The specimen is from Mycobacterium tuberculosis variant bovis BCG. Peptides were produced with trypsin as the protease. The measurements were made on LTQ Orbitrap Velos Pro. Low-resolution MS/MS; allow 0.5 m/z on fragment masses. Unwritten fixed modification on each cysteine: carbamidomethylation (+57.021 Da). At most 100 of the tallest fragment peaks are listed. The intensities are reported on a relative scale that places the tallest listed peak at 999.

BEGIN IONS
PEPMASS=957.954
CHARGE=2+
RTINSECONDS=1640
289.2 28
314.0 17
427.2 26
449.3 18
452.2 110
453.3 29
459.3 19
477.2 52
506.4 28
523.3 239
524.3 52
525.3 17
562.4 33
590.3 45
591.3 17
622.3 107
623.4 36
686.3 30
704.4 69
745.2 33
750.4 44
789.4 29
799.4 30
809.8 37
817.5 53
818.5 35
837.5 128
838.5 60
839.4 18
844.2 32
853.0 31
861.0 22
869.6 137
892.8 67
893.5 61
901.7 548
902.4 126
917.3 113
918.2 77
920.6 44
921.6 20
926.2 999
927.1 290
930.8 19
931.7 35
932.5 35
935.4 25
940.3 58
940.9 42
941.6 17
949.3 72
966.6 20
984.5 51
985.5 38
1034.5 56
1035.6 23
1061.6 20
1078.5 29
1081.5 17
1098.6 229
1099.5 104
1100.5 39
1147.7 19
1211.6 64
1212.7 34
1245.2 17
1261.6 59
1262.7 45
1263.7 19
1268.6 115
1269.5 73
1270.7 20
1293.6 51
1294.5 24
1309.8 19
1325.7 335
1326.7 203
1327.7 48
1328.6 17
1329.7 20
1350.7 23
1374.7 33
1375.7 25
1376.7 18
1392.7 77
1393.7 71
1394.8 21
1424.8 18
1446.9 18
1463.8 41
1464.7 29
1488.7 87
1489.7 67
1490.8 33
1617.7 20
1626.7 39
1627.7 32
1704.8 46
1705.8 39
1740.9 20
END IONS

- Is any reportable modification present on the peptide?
  Yes. What should be reported: oxidation on M10.

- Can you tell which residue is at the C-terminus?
  Arginine, symbol R.

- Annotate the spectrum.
  289.2  y2+
427.2  b4+
452.2  y3+
453.3  y3+ M+1
523.3  y4+
524.3  y4+ M+1
590.3  b5+
591.3  b5+ M+1
622.3  y5+
623.4  y5+ M+1
686.3  b7-H2O+
704.4  b7+
750.4  y6+
789.4  a8+
799.4  b8-H2O+
817.5  b8+
818.5  b8+ M+1
837.5  y7+
838.5  y7+ M+1
853.0  y15++
901.7  y16++
966.6  y8-H2O+
984.5  y8+
985.5  y8+ M+1
1061.6  b10-NH3+
1078.5  b10+
1098.6  y9+
1099.5  y9+ M+1
1211.6  y10+
1212.7  y10+ M+1
1268.6  y11+
1269.5  y11+ M+1
1293.6  b12+
1294.5  b12+ M+1
1325.7  y12+
1326.7  y12+ M+1
1374.7  b13-H2O+
1392.7  b13+
1393.7  b13+ M+1
1463.8  b14+
1464.7  b14+ M+1
1488.7  y13+
1489.7  y13+ M+1
1617.7  y14+
1626.7  b15+
1627.7  b15+ M+1
1704.8  y15+
1705.8  y15+ M+1
1740.9  b16+

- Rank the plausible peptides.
  IPSEYGGLNM[Oxidation]SQVAYNR (very strong)